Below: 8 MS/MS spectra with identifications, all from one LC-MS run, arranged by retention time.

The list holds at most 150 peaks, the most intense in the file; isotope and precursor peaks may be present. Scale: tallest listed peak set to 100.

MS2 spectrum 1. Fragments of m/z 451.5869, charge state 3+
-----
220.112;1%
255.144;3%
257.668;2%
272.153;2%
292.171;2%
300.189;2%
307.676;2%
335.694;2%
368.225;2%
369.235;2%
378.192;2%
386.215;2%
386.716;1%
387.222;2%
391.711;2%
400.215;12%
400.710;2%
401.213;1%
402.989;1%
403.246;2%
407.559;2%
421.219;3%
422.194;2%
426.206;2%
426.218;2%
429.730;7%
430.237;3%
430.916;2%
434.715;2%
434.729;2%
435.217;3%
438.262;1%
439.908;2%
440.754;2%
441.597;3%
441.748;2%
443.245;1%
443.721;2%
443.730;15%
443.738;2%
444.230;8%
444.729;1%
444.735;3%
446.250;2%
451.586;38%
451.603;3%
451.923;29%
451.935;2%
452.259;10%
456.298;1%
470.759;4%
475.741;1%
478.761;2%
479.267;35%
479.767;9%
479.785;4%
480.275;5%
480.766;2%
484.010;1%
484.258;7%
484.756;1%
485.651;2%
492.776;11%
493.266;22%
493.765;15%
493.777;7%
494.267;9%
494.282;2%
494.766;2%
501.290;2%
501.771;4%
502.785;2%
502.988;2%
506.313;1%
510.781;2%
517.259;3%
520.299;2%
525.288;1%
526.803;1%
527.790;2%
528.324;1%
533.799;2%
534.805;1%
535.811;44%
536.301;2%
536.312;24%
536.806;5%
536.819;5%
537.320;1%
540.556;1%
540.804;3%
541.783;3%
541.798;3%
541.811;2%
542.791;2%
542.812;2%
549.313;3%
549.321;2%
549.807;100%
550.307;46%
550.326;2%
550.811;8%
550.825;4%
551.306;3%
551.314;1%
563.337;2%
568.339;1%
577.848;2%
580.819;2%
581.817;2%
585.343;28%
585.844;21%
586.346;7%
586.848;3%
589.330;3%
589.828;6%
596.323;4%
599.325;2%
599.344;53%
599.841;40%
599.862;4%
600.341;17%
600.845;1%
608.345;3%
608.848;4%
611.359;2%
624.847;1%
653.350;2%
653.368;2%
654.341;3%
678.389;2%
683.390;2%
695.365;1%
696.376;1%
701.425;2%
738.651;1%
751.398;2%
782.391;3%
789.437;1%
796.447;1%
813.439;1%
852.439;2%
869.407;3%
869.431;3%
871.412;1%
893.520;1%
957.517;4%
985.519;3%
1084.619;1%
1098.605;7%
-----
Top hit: SARARAGESVLVH
Confidence: high, 99%
Modified residues: none; Elemental formula: C56H97N21O18
Fragment matches: 255.144 is y2; 335.694 is b7++; 368.225 is y3; 386.215 is b4; 400.215 is b8++; 434.729 is b9-H2O++; 435.217 is b9-NH3++; 443.730 is b9++; 444.230 is b9++ isotope; 444.729 is b9++ 2nd isotope; 444.735 is b9++ 2nd isotope; 451.586 is p+++; 451.923 is p+++ isotope; 452.259 is p+++ 2nd isotope; 484.258 is b10-H2O++; 484.756 is b10-H2O++ isotope; 493.266 is b10++; 493.765 is b10++ isotope; 494.267 is b10++ 2nd isotope; 494.766 is b10++ 3rd isotope; 510.781 is y10-H2O++; 525.288 is b5-NH3; 540.804 is b11-H2O++; 549.807 is b11++; 550.307 is b11++ isotope; 550.811 is b11++ 2nd isotope; 551.314 is b11++ 3rd isotope; 589.330 is y11-NH3++; 596.323 is b6-NH3; 599.344 is b12++; 599.841 is b12++ isotope; 600.341 is b12++ 2nd isotope; 600.845 is b12++ 3rd isotope; 624.847 is y12-NH3++; 653.350 is b7-NH3; 782.391 is b8-NH3; 869.431 is b9-NH3; 985.519 is b10; 1098.605 is b11

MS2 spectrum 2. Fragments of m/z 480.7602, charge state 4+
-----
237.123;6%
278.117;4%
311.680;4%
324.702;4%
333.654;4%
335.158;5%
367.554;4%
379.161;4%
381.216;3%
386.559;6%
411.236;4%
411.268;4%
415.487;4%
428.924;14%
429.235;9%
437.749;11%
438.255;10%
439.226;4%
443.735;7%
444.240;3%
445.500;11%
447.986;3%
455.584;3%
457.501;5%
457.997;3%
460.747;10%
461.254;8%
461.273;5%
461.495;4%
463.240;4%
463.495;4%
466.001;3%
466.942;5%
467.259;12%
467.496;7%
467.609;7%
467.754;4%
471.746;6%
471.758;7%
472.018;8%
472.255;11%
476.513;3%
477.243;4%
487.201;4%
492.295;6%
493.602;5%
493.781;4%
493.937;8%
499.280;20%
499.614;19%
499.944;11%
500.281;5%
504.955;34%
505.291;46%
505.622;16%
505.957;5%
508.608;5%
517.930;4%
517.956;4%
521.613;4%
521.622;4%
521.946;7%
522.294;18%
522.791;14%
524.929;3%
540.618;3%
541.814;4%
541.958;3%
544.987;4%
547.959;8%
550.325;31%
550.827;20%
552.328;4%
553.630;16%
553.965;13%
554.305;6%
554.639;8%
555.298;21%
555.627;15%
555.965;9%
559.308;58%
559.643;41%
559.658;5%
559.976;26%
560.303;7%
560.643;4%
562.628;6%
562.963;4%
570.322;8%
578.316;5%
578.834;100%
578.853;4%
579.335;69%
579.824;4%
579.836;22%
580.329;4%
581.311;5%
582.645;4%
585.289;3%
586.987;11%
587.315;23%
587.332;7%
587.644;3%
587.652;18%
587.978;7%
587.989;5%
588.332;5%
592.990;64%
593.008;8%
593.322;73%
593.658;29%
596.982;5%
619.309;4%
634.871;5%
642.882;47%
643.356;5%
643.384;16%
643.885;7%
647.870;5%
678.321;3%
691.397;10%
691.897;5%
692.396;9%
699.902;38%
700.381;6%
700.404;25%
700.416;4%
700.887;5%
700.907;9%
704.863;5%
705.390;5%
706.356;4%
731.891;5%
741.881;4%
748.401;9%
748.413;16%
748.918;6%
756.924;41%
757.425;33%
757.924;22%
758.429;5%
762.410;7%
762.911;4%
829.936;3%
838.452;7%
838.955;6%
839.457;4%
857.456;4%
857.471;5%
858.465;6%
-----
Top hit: (+42.01)-TTYNNKGPKPERGRFL
Confidence: high, 99%
Modified residues: acetylation on the N-terminus; Elemental formula: C85H134N26O25
Fragment matches: 278.117 is YN internal; 324.702 is y5++; 379.161 is TYN internal; 428.924 is y11+++; 429.235 is y7-NH3++; 437.749 is y7++; 438.255 is y7++ isotope; 466.942 is y12+++; 492.295 is y4; 504.955 is y13+++; 505.291 is y13+++ isotope; 505.622 is y13+++ 2nd isotope; 505.957 is y13+++ 3rd isotope; 541.814 is y9-NH3++; 547.959 is b14+++; 550.325 is y9++; 550.827 is y9++ isotope; 559.308 is y14+++; 559.643 is y14+++ isotope; 559.976 is y14+++ 2nd isotope; 570.322 is y10-NH3++; 578.834 is y10++; 579.335 is y10++ isotope; 579.836 is y10++ 2nd isotope; 592.990 is y15+++; 593.322 is y15+++ isotope; 593.658 is y15+++ 2nd isotope; 596.982 is b15+++; 642.882 is y11++; 643.384 is y11++ isotope; 643.885 is y11++ 2nd isotope; 691.397 is y12-NH3++; 691.897 is y12-NH3++ isotope; 699.902 is y12++; 700.404 is y12++ isotope; 700.907 is y12++ 2nd isotope; 706.356 is b12-NH3++; 748.413 is y13-NH3++; 748.918 is y13-NH3++ isotope; 756.924 is y13++; 757.425 is y13++ isotope; 757.924 is y13++ 2nd isotope; 758.429 is y13++ 3rd isotope; 838.452 is y14++; 838.955 is y14++ isotope; 839.457 is y14++ 2nd isotope; 857.471 is y7-NH3

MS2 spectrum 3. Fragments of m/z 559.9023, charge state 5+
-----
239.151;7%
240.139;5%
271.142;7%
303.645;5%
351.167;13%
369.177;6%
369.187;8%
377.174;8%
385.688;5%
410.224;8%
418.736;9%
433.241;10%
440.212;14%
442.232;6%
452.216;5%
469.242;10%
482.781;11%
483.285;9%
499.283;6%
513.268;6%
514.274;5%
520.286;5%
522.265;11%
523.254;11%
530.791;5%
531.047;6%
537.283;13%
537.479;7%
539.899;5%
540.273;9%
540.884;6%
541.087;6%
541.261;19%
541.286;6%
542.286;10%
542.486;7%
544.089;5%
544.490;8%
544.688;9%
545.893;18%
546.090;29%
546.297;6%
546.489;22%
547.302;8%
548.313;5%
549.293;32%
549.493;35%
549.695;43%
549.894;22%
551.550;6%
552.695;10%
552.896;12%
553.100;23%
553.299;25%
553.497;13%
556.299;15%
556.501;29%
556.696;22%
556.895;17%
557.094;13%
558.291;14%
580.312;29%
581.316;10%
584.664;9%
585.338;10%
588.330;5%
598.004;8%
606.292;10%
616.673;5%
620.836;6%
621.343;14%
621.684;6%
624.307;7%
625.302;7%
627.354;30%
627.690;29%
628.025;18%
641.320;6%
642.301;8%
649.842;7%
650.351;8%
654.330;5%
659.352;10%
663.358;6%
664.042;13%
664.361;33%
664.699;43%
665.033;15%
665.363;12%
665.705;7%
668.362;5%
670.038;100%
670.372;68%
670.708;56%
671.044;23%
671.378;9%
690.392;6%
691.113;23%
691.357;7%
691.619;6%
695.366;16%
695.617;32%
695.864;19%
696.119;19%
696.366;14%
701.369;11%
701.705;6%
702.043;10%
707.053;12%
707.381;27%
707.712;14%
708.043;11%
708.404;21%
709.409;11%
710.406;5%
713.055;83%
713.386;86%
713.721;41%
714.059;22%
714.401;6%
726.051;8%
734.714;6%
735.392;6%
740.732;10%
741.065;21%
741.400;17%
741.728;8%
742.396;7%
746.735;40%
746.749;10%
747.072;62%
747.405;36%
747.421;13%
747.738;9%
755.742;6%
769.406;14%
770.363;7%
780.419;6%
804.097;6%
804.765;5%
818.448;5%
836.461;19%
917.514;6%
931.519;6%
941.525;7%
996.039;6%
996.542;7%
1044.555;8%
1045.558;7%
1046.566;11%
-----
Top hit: QKEATTEQQLRELFEKQKFKSAQ
Confidence: high, 99%
Modified residues: none; Elemental formula: C122H199N35O40
Fragment matches: 239.151 is b2-H2O; 240.139 is b2-NH3; 369.177 is b3-NH3; 385.688 is b7-H2O++; 410.224 is y7-NH3++; 418.736 is y7++; 433.241 is y4; 440.212 is b4-NH3; 482.781 is y8++; 483.285 is y8++ isotope; 540.273 is b5-H2O; 541.261 is b5-NH3; 547.302 is y9++; 556.299 is p-H2O^5; 556.501 is p-NH3^5; 556.696 is p-NH3^5 isotope; 556.895 is p-NH3^5 2nd isotope; 557.094 is p-NH3^5 3rd isotope; 558.291 is b5; 580.312 is y5; 581.316 is y5 isotope; 584.664 is y14+++; 620.836 is y10++; 627.354 is y15+++; 627.690 is y15+++ isotope; 628.025 is y15+++ 2nd isotope; 641.320 is b6-H2O; 642.301 is b6-NH3; 670.038 is y16+++; 670.372 is y16+++ isotope; 670.708 is y16+++ 2nd isotope; 671.044 is y16+++ 3rd isotope; 690.392 is y6-H2O; 708.404 is y6; 709.409 is y6 isotope; 713.055 is y17+++; 713.386 is y17+++ isotope; 713.721 is y17+++ 2nd isotope; 714.059 is y17+++ 3rd isotope; 746.735 is y18+++; 747.072 is y18+++ isotope; 747.405 is y18+++ 2nd isotope; 747.738 is y18+++ 3rd isotope; 769.406 is b13-H2O++; 770.363 is b7-H2O; 780.419 is y19+++; 804.097 is y20+++; 818.448 is y7-H2O; 836.461 is y7; 931.519 is y15-H2O++; 996.039 is y16-NH3++; 996.542 is y16-NH3++ isotope; 1044.555 is b17++

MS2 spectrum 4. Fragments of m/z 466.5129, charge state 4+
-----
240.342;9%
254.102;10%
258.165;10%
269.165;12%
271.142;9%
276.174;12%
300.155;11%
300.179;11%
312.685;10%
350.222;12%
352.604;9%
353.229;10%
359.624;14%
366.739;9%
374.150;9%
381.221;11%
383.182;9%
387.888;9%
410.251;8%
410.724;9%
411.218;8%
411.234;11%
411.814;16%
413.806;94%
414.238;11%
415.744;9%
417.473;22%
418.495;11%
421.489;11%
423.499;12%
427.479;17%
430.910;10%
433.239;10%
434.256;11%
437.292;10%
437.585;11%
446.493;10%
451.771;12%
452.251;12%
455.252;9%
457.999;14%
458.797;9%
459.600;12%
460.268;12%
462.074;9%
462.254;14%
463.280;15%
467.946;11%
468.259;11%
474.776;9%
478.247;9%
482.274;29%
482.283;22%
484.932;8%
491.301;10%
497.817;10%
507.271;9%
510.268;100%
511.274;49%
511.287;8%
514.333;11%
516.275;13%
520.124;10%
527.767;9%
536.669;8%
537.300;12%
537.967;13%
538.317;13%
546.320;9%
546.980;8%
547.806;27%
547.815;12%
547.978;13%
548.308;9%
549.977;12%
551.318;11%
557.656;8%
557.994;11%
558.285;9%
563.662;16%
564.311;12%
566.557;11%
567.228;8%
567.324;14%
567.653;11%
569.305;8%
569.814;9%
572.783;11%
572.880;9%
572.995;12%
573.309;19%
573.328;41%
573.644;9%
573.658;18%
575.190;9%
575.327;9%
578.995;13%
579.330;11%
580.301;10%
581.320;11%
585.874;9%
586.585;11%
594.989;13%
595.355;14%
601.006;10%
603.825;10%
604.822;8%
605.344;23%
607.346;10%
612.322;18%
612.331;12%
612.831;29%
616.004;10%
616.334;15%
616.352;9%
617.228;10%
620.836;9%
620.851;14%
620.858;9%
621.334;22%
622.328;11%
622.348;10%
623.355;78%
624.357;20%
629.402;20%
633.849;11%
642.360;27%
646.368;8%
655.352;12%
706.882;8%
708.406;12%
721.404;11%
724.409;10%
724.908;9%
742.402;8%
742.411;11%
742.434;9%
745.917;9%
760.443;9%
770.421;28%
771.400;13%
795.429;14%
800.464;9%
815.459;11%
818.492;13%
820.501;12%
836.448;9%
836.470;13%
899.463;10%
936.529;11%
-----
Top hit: (-17.03)-QLRELFEKQKFKSAQ
Confidence: high, 99%
Modified residues: cyclisation to pyroglutamate on the N-terminus; Elemental formula: C85H135N23O24
Fragment matches: 353.229 is a3; 381.221 is b3; 433.239 is y4; 462.254 is p-NH3++++; 482.274 is a4; 491.301 is KFKS internal; 510.268 is b4; 511.274 is b4 isotope; 546.980 is y13+++; 569.305 is b9-H2O++; 572.995 is b14+++; 580.301 is y5; 595.355 is a5; 605.344 is b5-H2O; 612.322 is y10-NH3++; 620.836 is y10++; 623.355 is b5; 624.357 is b5 isotope; 633.849 is b10-NH3++; 642.360 is b10++; 706.882 is b11-H2O++; 708.406 is y6; 770.421 is b6; 836.470 is y7; 899.463 is b7

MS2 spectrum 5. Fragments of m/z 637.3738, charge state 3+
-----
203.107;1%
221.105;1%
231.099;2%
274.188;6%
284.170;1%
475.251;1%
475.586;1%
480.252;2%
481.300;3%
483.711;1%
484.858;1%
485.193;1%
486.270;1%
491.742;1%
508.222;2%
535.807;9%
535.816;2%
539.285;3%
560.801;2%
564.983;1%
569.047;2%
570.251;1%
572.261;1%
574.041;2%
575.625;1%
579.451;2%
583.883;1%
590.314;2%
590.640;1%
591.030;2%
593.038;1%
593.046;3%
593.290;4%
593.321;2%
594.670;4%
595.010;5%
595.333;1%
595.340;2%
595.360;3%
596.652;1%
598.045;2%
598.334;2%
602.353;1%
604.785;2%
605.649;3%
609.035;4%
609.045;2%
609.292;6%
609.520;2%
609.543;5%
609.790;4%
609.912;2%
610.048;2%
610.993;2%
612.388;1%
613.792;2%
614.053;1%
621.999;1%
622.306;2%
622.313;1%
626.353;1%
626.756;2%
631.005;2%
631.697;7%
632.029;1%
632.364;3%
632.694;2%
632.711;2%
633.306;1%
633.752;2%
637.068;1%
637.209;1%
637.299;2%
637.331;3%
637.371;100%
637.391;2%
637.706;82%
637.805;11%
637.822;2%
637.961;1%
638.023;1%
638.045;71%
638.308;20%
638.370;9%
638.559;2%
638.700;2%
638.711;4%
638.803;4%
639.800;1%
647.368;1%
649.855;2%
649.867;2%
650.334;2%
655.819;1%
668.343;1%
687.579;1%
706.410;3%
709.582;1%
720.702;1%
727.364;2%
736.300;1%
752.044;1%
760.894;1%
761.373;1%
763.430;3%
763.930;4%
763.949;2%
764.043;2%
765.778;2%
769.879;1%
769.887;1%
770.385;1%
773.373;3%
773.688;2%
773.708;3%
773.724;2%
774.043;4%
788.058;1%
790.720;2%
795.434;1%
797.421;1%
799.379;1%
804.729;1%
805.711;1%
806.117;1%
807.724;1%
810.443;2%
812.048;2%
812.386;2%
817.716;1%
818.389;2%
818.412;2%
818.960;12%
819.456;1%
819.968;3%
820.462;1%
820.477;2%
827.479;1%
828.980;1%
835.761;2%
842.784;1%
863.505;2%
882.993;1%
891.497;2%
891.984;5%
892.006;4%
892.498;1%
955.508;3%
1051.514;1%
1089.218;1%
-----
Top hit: KGAKNILDVARQLNDVR
Confidence: high, 99%
Modified residues: none; Elemental formula: C81H144N28O25
Fragment matches: 274.188 is y2; 486.270 is y8++; 535.807 is y9++; 593.321 is y10++; 594.670 is y16+++; 595.010 is y16+++ isotope; 595.340 is y16+++ 2nd isotope; 595.360 is b6-NH3; 598.334 is y5-H2O; 612.388 is b6; 631.697 is p-NH3+++; 632.029 is p-NH3+++ isotope; 637.371 is p+++; 637.706 is p+++ isotope; 649.867 is y11++; 706.410 is y12++; 727.364 is y6-NH3; 763.430 is y13++; 763.930 is y13++ isotope; 810.443 is b15-NH3++; 818.960 is b15++; 819.456 is b15++ isotope; 827.479 is y14++; 882.993 is y16-NH3++; 891.497 is y16++; 892.006 is y16++ isotope

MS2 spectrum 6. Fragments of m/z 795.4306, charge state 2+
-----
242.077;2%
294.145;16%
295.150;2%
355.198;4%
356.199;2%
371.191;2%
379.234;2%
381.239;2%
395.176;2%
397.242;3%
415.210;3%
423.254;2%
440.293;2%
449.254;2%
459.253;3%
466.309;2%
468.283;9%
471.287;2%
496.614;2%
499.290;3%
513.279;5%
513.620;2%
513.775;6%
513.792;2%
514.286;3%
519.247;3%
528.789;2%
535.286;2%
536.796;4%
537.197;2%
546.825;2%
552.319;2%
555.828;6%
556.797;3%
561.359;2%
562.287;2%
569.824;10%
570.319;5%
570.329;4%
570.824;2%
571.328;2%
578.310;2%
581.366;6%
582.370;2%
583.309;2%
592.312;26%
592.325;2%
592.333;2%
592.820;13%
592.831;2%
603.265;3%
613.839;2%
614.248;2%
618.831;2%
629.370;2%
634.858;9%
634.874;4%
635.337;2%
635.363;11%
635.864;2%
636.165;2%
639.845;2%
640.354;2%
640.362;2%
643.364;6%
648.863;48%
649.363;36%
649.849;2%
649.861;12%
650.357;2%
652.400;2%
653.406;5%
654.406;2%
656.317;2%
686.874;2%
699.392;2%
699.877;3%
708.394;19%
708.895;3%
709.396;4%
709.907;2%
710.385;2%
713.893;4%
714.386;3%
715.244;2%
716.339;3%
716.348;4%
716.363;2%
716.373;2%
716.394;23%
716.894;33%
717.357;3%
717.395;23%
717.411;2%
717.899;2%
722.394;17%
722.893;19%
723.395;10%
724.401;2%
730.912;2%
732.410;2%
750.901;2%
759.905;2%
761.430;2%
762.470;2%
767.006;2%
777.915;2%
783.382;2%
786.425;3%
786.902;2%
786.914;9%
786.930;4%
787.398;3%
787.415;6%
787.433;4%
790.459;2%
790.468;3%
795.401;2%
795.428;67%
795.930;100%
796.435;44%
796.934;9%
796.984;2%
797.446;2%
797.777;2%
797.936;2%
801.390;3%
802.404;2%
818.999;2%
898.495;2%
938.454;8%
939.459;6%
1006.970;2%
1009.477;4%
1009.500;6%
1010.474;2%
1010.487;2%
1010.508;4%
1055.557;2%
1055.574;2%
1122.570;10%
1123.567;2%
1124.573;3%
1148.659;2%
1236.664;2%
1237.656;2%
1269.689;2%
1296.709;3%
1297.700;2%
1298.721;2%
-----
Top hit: ASPVLLAHHEQLFQ
Confidence: high, 99%
Modified residues: none; Elemental formula: C73H112N20O20
Fragment matches: 294.145 is y2; 295.150 is y2 isotope; 355.198 is b4; 356.199 is b4 isotope; 371.191 is EQL internal; 397.242 is SPVL internal; 468.283 is b5; 535.286 is y4; 581.366 is b6; 582.370 is b6 isotope; 583.309 is b11-H2O++; 592.312 is b11++; 639.845 is b12-H2O++; 648.863 is b12++; 649.363 is b12++ isotope; 649.861 is b12++ 2nd isotope; 650.357 is b12++ 3rd isotope; 652.400 is b7; 716.394 is y12++; 716.894 is y12++ isotope; 717.395 is y12++ 2nd isotope; 717.899 is y12++ 3rd isotope; 722.394 is b13++; 722.893 is b13++ isotope; 723.395 is b13++ 2nd isotope; 750.901 is y13-H2O++; 759.905 is y13++; 783.382 is y6-H2O; 786.425 is p-H2O++; 786.914 is p-NH3++; 786.930 is p-H2O++ isotope; 787.415 is p-NH3++ isotope; 787.433 is p-H2O++ 2nd isotope; 795.428 is p++; 795.930 is p++ isotope; 796.435 is p++ 2nd isotope; 796.934 is p++ 3rd isotope; 801.390 is y6; 938.454 is y7; 939.459 is y7 isotope; 1009.477 is y8; 1010.474 is y8 isotope; 1010.487 is y8 isotope; 1055.557 is b10; 1122.570 is y9; 1123.567 is y9 isotope; 1296.709 is b12

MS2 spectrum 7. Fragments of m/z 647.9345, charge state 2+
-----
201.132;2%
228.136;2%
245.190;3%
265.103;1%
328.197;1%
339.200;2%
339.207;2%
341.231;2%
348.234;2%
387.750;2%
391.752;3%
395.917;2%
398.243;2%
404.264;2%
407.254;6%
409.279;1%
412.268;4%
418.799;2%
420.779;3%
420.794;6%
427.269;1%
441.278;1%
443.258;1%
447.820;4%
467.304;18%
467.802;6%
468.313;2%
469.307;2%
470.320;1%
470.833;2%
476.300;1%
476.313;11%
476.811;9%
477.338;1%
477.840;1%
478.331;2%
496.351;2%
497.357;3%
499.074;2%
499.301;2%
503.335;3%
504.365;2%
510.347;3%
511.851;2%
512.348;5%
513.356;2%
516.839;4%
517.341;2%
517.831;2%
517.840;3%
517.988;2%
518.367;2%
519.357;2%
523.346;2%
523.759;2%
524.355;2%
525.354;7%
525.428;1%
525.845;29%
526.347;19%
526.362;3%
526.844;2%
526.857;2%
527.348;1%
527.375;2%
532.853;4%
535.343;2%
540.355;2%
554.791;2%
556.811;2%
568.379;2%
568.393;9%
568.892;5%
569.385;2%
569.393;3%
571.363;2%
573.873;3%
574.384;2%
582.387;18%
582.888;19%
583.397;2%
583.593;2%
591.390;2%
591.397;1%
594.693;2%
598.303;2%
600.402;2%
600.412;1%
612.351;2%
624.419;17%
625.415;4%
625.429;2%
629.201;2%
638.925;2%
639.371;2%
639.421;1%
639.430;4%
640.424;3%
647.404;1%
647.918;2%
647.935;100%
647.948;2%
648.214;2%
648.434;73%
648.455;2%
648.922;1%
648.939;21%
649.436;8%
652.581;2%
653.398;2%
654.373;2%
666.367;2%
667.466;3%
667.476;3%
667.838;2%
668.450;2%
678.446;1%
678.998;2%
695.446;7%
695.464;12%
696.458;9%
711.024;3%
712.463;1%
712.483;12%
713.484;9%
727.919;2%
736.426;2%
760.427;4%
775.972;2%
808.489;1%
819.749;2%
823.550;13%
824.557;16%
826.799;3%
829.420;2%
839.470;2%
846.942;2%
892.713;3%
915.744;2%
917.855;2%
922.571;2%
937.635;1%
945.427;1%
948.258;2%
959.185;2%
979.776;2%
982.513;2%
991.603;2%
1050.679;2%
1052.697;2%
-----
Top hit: RLAAIVAKQVLL
Confidence: high, 99%
Modified residues: none; Elemental formula: C60H111N17O14
Fragment matches: 245.190 is y2; 328.197 is AKQ internal; 341.231 is b3; 348.234 is b7++; 412.268 is b4; 427.269 is VAKQ internal; 467.304 is b9-H2O++; 467.802 is b9-H2O++ isotope; 469.307 is y9-NH3++; 476.313 is b9++; 476.811 is b9++ isotope; 497.357 is a5; 516.839 is b10-H2O++; 517.341 is b10-H2O++ isotope; 517.840 is b10-H2O++ 2nd isotope; 525.354 is b5; 525.845 is b10++; 526.347 is b10++ isotope; 526.844 is b10++ 2nd isotope; 527.348 is b10++ 3rd isotope; 573.873 is b11-NH3++; 582.387 is b11++; 582.888 is b11++ isotope; 600.402 is y5; 624.419 is b6; 638.925 is p-H2O++; 639.421 is p-H2O++ isotope; 639.430 is p-NH3++; 647.935 is p++; 648.434 is p++ isotope; 648.939 is p++ 2nd isotope; 649.436 is p++ 3rd isotope; 667.466 is a7; 678.446 is b7-NH3; 695.464 is b7; 823.550 is b8; 1050.679 is b10

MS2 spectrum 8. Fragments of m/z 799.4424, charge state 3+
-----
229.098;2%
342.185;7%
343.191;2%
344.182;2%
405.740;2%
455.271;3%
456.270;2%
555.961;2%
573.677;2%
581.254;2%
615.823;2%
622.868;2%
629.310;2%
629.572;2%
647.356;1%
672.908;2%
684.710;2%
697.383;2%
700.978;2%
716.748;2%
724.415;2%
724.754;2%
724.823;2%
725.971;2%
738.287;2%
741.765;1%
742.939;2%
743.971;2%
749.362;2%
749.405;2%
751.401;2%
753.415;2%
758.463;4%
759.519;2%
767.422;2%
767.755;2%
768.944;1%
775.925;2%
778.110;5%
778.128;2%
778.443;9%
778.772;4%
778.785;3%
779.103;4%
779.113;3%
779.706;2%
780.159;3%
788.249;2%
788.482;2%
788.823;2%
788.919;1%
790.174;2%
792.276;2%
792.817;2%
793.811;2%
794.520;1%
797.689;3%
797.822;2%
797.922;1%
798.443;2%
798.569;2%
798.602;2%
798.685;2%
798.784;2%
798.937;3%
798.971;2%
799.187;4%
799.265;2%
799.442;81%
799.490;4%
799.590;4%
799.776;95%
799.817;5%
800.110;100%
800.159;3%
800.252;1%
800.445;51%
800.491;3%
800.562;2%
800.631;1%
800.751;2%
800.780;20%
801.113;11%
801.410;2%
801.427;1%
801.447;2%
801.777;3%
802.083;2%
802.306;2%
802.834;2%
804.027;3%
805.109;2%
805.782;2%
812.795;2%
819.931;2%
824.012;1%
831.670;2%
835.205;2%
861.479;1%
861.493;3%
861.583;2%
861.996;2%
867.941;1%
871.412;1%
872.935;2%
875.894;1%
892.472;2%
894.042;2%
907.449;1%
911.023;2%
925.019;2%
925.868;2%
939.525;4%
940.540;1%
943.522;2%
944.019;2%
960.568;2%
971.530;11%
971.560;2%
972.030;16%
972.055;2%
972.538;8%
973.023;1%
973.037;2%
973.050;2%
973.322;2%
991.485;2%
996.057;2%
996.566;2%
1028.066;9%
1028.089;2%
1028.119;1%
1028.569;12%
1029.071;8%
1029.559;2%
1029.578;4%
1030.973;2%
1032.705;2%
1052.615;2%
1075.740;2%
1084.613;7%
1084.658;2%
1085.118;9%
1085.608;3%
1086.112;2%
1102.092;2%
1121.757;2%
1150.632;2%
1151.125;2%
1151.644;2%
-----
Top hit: PMILGYWNVRGLTHPIRM(+15.99)LL
Confidence: fairly high, 90%
Modified residues: oxidation on M18; Elemental formula: C111H178N30O25S2
Fragment matches: 229.098 is b2; 342.185 is b3; 343.191 is b3 isotope; 455.271 is b4; 456.270 is b4 isotope; 615.823 is b10++; 751.401 is b13++; 758.463 is y6; 778.110 is p-CH4SO+++; 778.443 is p-CH4SO+++ isotope; 778.772 is p-CH4SO+++ 2nd isotope; 779.103 is p-CH4SO+++ 3rd isotope; 779.113 is p-CH4SO+++ 3rd isotope; 799.442 is p+++; 799.776 is p+++ isotope; 800.110 is p+++ 2nd isotope; 800.445 is p+++ 3rd isotope; 819.931 is b14++; 861.479 is y14++; 939.525 is y16-CH4SO++; 971.530 is y16++; 972.030 is y16++ isotope; 972.538 is y16++ 2nd isotope; 973.037 is y16++ 3rd isotope; 1028.066 is y17++; 1028.569 is y17++ isotope; 1029.071 is y17++ 2nd isotope; 1029.578 is y17++ 3rd isotope; 1052.615 is y18-CH4SO++; 1084.613 is y18++; 1085.118 is y18++ isotope

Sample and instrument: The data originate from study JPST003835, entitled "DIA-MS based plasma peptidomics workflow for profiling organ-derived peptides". Origin (species): Mus musculus. The sample: material: liver; extract: endogenous peptide extract. Prep note: protease digestion skipped. Measurements were performed with timsTOF HT as the instrument.